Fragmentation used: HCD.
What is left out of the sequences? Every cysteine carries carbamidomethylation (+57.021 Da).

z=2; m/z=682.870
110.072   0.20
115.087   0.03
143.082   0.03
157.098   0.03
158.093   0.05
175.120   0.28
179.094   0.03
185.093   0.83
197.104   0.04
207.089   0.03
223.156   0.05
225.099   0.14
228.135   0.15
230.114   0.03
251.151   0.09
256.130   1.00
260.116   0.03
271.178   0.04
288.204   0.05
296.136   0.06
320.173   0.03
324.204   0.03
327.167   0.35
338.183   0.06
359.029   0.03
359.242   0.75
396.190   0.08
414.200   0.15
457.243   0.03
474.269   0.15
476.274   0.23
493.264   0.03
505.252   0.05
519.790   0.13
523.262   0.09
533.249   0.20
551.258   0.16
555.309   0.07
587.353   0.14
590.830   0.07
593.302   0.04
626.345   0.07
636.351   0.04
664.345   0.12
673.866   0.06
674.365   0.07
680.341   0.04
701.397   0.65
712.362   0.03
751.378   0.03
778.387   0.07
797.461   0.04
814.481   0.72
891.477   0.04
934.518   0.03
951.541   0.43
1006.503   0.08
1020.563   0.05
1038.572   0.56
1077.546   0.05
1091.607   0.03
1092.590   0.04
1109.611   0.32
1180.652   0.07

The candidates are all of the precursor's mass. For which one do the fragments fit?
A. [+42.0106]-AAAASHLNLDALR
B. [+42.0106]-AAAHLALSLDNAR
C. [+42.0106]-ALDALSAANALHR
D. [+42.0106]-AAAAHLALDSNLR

Best fit: A

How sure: secure, 99%
Fragment annotation: [(110.072, "imm H"), (115.087, "int(AA-28)"), (143.082, "int(AA)"), (157.098, "a2"), (158.093, "y1-17"), (175.120, "y1"), (185.093, "b2"), (197.104, "int(SH-28)"), (207.089, "int(SH-18)"), (223.156, "int(HL-28)"), (225.099, "int(SH)"), (228.135, "a3"), (230.114, "int(AAS)"), (251.151, "int(HL)"), (256.130, "b3"), (271.178, "y2-17"), (288.204, "y2"), (296.136, "int(ASH)"), (320.173, "int(SHL-18)"), (327.167, "b4"), (338.183, "int(SHL)"), (359.242, "y3"), (396.190, "b5-18"), (414.200, "b5"), (457.243, "y4-17"), (474.269, "y4"), (476.274, "y8^2"), (519.790, "y9^2"), (523.262, "a6"), (533.249, "b6-18"), (551.258, "b6"), (555.309, "y10^2"), (587.353, "y5"), (590.830, "y11^2"), (626.345, "y12^2"), (636.351, "a7"), (664.345, "b7"), (673.866, "precursor-18^2"), (674.365, "precursor-18^2 M+1"), (701.397, "y6"), (778.387, "b8"), (797.461, "y7-17"), (814.481, "y7"), (891.477, "b9"), (934.518, "y8-17"), (951.541, "y8"), (1006.503, "b10"), (1020.563, "y9-18"), (1038.572, "y9"), (1077.546, "b11"), (1091.607, "y10-18"), (1092.590, "y10-17"), (1109.611, "y10"), (1180.652, "y11")]